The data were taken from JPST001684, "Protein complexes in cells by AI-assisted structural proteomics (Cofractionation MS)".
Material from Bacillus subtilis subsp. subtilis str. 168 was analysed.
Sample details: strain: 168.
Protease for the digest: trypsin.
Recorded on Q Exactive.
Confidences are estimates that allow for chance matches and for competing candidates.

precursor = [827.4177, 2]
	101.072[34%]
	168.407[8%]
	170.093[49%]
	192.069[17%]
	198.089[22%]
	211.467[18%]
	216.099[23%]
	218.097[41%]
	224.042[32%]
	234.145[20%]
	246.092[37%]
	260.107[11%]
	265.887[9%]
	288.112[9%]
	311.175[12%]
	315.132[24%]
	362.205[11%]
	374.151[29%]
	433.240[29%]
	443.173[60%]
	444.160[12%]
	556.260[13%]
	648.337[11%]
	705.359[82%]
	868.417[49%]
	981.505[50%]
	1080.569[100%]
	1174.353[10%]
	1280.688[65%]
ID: NMQSIVLYGSQAQSK
Confidence in the match: 0.99
Modified residues: none
Formula: C70H116N20O24S
Precursor error: +1.0 ppm
Matched intensity: 79%
Backbone bonds with an ion: 10 of 14
Protein match: Uncharacterized protein YaaN (yaaN, P37535)
Taxon: Bacillus subtilis
Observed mass: 1652.821 Da
Order not shown by the fragments: N1-M2, S4-I5, S10-Q11, S14-K15
Annotation: 101.07 immonium Q, 198.09 internal-QS-H2O, 216.10 internal-QS, 218.10 a2, 234.15 y2, 246.09 b2, 260.11 internal-MQ, 362.21 y3, 374.15 b3, 433.24 y4, 443.17 b4-H2O, 444.16 b4-NH3, 556.26 b5-H2O, 648.34 y6, 705.36 y7, 868.42 y8, 981.51 y9, 1080.57 y10, 1280.69 y12